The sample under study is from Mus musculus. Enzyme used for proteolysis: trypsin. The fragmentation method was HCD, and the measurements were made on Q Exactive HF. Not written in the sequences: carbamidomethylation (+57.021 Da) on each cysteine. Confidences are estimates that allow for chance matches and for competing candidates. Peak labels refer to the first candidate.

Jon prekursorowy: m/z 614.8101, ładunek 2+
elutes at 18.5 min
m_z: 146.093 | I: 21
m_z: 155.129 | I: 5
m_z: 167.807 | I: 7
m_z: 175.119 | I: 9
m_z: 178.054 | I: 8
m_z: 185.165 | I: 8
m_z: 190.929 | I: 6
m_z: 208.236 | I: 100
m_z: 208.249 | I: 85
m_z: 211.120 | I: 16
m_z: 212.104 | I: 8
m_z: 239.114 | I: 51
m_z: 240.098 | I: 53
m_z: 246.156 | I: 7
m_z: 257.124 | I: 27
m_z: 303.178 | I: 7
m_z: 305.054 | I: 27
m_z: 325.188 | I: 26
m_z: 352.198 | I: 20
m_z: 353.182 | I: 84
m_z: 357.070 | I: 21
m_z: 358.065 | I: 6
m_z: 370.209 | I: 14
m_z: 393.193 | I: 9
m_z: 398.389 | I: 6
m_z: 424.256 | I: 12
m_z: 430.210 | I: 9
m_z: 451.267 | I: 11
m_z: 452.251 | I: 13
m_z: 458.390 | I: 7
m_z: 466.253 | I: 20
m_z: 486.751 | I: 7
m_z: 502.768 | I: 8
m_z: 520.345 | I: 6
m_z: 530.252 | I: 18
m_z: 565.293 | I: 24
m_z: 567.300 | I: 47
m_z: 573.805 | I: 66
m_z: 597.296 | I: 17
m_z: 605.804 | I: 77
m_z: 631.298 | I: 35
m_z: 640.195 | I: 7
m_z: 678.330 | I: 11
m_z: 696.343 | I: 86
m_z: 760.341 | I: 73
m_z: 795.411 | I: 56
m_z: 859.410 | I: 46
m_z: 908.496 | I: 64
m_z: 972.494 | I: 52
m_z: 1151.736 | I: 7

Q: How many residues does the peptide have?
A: The peptide has 10 residues.

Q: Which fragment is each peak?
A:
ion	m/z
y1	175.119
b2-H2O	239.114
b2-NH3	240.098
y2	246.156
b2	257.124
b3-H2O	352.198
b3-NH3	353.182
b3	370.209
y3	393.193
y7++	430.210
b4-H2O	451.267
b4-NH3	452.251
y4-CH4SO	466.253
y8++	486.751
y4	530.252
y5-CH4SO	567.300
precursor-H2O++	605.804
y5	631.298
y6-CH4SO	696.343
y6	760.341
y7-CH4SO	795.411
y7	859.410
y8-CH4SO	908.496
y8	972.494

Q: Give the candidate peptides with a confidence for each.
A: QQLVETHM(ox)AR (prob. 0.99)

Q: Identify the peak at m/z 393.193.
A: That peak, m/z 393.193, is y3: the last 3 residues (MAR), charge 1+.

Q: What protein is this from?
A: Amyloid-beta precursor protein (App, P12023), residues 451 to 460.